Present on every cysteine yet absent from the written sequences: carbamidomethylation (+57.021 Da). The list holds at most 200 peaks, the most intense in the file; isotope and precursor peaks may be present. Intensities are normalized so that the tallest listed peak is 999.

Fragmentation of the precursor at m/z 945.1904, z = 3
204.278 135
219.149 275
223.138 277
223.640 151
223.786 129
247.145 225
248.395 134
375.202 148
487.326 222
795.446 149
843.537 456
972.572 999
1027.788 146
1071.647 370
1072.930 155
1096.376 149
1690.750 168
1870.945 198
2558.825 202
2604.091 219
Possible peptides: {"VFQTTGDIVLLTTSGTGAVEASVVNLIK": "possible"}
Observed mass: 2832.549 Da
Labelled peaks: 487.326 is y(4); 843.537 is y(8); 972.572 is y(9); 1071.647 is y(10); 247.145 is b(2); 375.202 is b(3); 219.149 is a(2)

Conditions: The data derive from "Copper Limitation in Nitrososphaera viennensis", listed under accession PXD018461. Species: Nitrososphaera viennensis EN76. Sample conditions: strain: EN76; material: cells; treatment: copper limitation (TETA chelator); time: 13 days; extract: TRIzol protein extract. Digestion: trypsin. Instrument for these spectra: Q Exactive Plus. Where isotope peaks gave a fragment's charge, it was converted to its singly charged m/z.